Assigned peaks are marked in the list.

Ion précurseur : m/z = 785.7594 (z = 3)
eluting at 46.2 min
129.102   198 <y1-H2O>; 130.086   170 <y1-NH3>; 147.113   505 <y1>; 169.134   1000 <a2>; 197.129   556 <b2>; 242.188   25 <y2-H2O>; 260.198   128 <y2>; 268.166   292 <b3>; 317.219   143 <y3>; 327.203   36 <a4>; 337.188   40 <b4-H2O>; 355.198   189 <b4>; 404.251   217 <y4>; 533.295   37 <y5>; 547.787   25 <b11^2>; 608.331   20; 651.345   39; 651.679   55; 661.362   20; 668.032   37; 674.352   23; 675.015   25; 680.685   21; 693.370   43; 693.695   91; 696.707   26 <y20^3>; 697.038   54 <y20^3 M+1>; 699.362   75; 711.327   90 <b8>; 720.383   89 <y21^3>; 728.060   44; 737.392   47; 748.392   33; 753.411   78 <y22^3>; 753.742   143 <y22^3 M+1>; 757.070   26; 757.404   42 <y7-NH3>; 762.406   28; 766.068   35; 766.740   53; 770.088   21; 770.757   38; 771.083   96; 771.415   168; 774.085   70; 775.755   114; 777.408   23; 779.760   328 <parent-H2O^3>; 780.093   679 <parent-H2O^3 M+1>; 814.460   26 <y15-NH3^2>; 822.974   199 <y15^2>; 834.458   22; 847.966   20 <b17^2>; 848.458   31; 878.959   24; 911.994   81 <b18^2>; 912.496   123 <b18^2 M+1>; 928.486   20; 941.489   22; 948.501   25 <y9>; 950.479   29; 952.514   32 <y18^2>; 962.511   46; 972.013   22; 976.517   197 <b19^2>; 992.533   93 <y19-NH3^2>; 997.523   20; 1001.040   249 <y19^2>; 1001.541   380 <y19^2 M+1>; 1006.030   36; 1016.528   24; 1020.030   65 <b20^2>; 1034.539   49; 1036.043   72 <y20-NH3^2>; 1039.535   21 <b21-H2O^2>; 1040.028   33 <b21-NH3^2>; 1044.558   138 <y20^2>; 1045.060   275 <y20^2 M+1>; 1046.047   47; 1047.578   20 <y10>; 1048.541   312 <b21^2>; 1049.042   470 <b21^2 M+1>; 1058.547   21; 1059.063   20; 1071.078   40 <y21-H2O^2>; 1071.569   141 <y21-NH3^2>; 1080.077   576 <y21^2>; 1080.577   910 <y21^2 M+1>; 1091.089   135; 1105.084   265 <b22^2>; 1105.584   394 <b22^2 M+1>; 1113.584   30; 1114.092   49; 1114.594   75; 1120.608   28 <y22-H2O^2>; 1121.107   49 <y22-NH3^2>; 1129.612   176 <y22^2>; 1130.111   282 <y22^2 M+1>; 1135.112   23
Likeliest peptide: PVASPSGDARRLTVSSLQESGLK
Estimated probability: 99%
Molecular formula: C99H171N31O35 | Precursor mass error: +0.4 ppm | Explained intensity: 84% | Bonds covered: 15 of 22 | Organism: Homo sapiens | Observed mass: 2354.256 Da | Order not fixed by the main ion series: S6-D8, A9-R11, L12-T13, S15-L17

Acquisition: Organism of origin: Homo sapiens. The spectra were recorded with HCD fragmentation.